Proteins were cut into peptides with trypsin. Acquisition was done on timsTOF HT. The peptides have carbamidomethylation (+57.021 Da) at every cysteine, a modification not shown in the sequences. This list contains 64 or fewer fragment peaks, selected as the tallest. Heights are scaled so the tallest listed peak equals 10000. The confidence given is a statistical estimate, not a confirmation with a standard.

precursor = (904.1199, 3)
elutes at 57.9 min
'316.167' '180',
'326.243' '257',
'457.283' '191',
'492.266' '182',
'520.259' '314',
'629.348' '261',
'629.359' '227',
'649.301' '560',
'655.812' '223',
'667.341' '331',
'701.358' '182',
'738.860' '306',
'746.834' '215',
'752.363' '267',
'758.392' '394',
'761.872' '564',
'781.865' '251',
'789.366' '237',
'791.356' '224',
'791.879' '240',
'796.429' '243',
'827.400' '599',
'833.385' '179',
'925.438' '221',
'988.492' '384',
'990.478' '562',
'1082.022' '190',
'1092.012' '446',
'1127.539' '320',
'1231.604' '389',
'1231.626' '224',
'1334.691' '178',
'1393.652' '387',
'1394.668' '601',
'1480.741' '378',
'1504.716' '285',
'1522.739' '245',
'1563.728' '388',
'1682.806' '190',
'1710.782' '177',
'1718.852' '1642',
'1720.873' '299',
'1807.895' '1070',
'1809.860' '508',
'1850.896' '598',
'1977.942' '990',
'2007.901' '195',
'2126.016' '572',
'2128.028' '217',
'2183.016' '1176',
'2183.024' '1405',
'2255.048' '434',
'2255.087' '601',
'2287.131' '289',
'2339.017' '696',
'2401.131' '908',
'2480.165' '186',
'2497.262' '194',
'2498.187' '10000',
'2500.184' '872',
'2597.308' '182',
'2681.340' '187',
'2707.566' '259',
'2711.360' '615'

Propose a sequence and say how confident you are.
1. IVPFAGFEMPVQYSGVTEEHFAVR | firm

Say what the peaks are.
629.348: y5+, 758.392: y6+, 988.492: y8+, 1231.604: y11+, 1394.668: y12+, 1522.739: y13+, 761.872: y13++, 1718.852: y15+, 925.438: y16++, 2126.016: y18+, 2183.024: y19+, 1092.012: y19++, 1127.539: y20++, 2401.131: y21+, 2498.187: y22+, 457.283: b4+, 1504.716: y13-H2O+, 2480.165: y22-H2O+, 316.167: int PFA, 520.259: int PFAGF, 649.301: int PFAGFE

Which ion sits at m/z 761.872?
Identity of m/z 761.872: y13++ - the last 13 residues (QYSGVTEEHFAVR), charge 2+.

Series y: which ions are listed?
y5, y6, y8, y11, y12, y13, y15, y16, y18, y19, y20, y21 and y22.

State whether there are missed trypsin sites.
None.